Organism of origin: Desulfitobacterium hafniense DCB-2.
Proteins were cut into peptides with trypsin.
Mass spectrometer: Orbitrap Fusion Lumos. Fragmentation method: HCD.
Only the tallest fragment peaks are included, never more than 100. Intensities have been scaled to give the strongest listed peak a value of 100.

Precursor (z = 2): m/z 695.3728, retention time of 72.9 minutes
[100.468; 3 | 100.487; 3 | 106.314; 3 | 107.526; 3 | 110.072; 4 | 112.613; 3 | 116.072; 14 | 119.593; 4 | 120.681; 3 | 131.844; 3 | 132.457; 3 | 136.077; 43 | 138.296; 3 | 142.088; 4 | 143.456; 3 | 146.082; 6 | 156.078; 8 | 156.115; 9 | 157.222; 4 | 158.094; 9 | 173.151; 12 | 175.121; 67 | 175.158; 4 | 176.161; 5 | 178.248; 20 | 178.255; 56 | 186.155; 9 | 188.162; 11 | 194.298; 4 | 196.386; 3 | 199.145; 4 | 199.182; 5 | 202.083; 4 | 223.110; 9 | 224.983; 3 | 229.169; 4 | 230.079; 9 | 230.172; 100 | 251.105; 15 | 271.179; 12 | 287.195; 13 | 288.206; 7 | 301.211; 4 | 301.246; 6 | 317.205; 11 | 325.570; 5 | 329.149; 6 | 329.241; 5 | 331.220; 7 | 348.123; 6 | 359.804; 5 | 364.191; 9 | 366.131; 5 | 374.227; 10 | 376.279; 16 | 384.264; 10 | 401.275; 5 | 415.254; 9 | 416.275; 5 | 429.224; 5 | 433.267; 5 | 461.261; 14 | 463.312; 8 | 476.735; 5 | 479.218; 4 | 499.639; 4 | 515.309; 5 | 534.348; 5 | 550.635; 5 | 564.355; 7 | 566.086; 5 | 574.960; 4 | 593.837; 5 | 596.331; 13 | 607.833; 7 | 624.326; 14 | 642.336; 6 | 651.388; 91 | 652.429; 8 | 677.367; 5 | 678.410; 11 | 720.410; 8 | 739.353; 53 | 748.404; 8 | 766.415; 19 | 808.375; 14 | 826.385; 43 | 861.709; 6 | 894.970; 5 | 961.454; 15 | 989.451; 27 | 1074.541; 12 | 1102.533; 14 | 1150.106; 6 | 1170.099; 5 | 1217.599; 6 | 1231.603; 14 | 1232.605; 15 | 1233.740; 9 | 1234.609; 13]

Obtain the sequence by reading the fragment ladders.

The precursor at m/z 695.3728, charge 2+, has a neutral mass of 1388.731 Da.

From a start of water plus a proton (19.018), the y ions read from the C-terminal end:
y1 175.121: +156.103 = R
y2 288.206: +113.085 = L/I
y4 564.355: +276.149 = a gap (could be L/I + Y, in either order)
y5 651.388: +87.033 = S
y6 766.415: +115.027 = tentatively D
Last y -> MH+ (whole peptide): 623.32 = a gap (residues unknown)

Series: b; read from: N-terminus; start: a proton (1.007):
b1 287.195: +286.188 = G with the terminal +229.16
b2 374.227: +87.032 = S
b3 461.261: +87.034 = S
b4 624.326: +163.065 = Y
b5 739.353: +115.027 = tentatively D
b6 826.385: +87.032 = S
b7 989.451: +163.066 = Y
b8 1102.533: +113.082 = L/I
What remains between the final b ion and the whole peptide (MH+, less water)? 269.19 = a gap (could be L/I + R, in either order)

These singly charged ions give only part of the sequence: [TMT6plex]-GSSY[gap 115.027]SYLLR. I and L are not distinguished.

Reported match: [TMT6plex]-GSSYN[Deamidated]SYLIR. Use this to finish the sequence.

N[Deamidated] accounts for the 115.027 gap (calc. 115.027).
The peptide's calculated mass is 1388.714 Da.

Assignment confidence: 0.99
What each peak is: 175.121 = y1 | 288.206 = y2 | 564.355 = y4 | 651.388 = y5 | 766.415 = y6 | 287.195 = b1 | 374.227 = b2 | 461.261 = b3 | 624.326 = b4 | 739.353 = b5 | 826.385 = b6 | 989.451 = b7 | 1102.533 = b8 | 158.094 = y1-17 | 271.179 = y2-17 | 384.264 = y3-17 | 748.404 = y6-18 | 808.375 = b6-18 | 433.267 = a3 | 596.331 = a4 | 961.454 = a7 | 1074.541 = a8 | 223.110 = internal SY-28 | 251.105 = internal SY | 348.123 = internal SYN[Deamidated]-18 | 364.191 = internal SYL | 366.131 = internal SYN[Deamidated] | 479.218 = internal N[Deamidated]SYL | 136.077 = imm(Y) | 230.172 = tag ion